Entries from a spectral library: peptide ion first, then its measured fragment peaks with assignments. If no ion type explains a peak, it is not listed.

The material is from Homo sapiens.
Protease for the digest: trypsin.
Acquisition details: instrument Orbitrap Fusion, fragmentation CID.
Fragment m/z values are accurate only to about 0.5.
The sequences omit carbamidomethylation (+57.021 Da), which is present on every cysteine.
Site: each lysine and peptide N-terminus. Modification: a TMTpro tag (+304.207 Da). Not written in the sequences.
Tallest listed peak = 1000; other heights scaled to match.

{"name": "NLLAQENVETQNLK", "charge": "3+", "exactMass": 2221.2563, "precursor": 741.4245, "mz": [451.33,452.24,454.32,564.44,565.49,594.08,645.43,658.50,661.40,678.51,679.47,699.92,716.40,806.60,829.88,844.59,845.68,886.78,907.56,908.59,973.62,1019.63,1036.72,1087.80,1186.84,1187.80,1315.79,1316.82], "relInt": [405,54,29,98,20,303,50,89,38,142,25,38,42,36,89,32,13,1000,49,18,24,38,60,32,64,29,53,20], "ann": ["y1+","y1+ isotope","y5++","y2+","y2+ isotope","b8++","b3+","b9++","y3-NH3+","y3+","y3+ isotope","b10-H2O++","b4+","y4+","b12++","b5+","b5+ isotope","b13++","y5+","y5+ isotope","b6+","y6-NH3+","y6+","b7+","b8+","b8+ isotope","b9+","b9+ isotope"]}
Assignment confidence: confident

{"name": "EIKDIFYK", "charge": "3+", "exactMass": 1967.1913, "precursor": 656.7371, "mz": [451.23,548.03,604.46,614.33,615.31,650.77,677.99,702.58,711.60,761.44,762.43,768.05,874.62], "relInt": [234,1000,342,169,68,120,164,112,166,161,57,83,217], "ann": ["y1+","b4++","b5++","y2+","y2+ isotope","precursor-H2O+++","b6++","y6-H2O++","y6++","y3+","y3+ isotope","y7++","y4+"]}
Assignment confidence: confident

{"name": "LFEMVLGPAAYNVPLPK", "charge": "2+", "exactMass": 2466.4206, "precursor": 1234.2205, "mz": [548.41,758.60,825.52,924.57,1037.68,1094.68,1134.86,1191.87,1333.76,1373.92,1374.91,1430.97,1496.87,1544.07,1611.02,1710.03,1711.06,1920.19], "relInt": [587,818,174,489,811,579,524,291,208,447,187,451,154,259,236,1000,316,226], "ann": ["y2+","y4+","b4+","b5+","b6+","b7+","y7+","b8+","b10+","y10+","y10+ isotope","y11+","b11+","y12+","b12+","b13+","b13+ isotope","b15+"]}
Assignment confidence: confident